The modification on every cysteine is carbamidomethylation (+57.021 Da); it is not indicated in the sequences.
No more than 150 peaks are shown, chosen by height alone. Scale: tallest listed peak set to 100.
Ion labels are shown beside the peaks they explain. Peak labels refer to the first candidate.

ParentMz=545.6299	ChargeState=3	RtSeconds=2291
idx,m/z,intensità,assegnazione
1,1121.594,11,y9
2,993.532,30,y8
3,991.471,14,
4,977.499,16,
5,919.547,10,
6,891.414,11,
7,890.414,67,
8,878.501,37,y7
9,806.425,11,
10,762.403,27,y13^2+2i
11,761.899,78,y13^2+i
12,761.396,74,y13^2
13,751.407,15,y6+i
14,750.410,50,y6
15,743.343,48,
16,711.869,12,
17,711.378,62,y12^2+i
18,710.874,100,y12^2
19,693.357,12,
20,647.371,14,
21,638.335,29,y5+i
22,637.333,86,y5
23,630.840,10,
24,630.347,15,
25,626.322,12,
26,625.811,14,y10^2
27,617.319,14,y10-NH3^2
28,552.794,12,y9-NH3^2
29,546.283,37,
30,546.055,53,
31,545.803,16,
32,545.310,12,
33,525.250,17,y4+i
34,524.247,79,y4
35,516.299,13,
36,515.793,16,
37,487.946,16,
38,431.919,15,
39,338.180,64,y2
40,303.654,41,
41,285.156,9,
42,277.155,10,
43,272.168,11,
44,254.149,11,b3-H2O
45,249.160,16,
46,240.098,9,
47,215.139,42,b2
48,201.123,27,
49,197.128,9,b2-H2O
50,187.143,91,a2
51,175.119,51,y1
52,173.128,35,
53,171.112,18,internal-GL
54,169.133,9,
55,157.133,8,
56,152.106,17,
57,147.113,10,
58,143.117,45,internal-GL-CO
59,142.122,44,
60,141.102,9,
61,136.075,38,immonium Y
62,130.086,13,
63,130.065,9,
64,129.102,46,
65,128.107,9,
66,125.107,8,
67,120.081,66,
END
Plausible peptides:
* LTGLEQDKIIGEYR (confidence 99%)
Modifications: none
Calculated mass: 1633.8675 Da
Share of listed intensity explained: 57%
Bond coverage: 11 of 13
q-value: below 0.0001
Neutral mass: 1633.868 Da
Order not shown by the fragments: G3-L4, G11-E12

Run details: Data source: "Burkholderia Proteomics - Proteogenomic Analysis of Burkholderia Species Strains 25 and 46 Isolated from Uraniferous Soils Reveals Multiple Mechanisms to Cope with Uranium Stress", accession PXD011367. Biological source: Burkholderia sp. H5.7(2011). Sample conditions: strain: SRS-46; genome: SAMN08567954; material: cells; treatment: uranyl nitrate; dose: 1000 µM uranium; time: 1 day; medium: 4 M medium with 0.04% yeast extract. The protease used was trypsin. The data come from Q Exactive.